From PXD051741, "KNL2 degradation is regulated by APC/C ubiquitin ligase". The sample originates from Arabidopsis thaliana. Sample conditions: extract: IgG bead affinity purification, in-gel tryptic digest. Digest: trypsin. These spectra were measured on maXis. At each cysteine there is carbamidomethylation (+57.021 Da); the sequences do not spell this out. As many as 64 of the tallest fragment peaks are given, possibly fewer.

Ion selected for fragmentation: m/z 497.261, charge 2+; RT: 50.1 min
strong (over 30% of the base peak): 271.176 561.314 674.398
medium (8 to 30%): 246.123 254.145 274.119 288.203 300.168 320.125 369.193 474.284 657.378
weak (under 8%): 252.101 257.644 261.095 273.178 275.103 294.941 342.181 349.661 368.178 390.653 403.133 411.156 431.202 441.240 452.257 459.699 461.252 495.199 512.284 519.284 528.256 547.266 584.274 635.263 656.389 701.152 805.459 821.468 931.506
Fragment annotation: 246.123 = internal-SW-CO; 271.176 = y2-NH3; 274.119 = internal-SW; 288.203 = y2; 320.125 = b3; 474.284 = y3; 561.314 = y4; 656.389 = y5-H2O; 657.378 = y5-NH3; 674.398 = y5; 821.468 = y6
Plausible peptides:
1. DGFISWLR (firm)
Formula: C47H68N12O12
Calculated monoisotopic mass: 992.5080 Da
Share of listed intensity explained: 68%
Cleavages seen: 5 of 7
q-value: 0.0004
Neutral mass: 992.507 Da
Order not fixed by the main ion series: D1-G2, L7-R8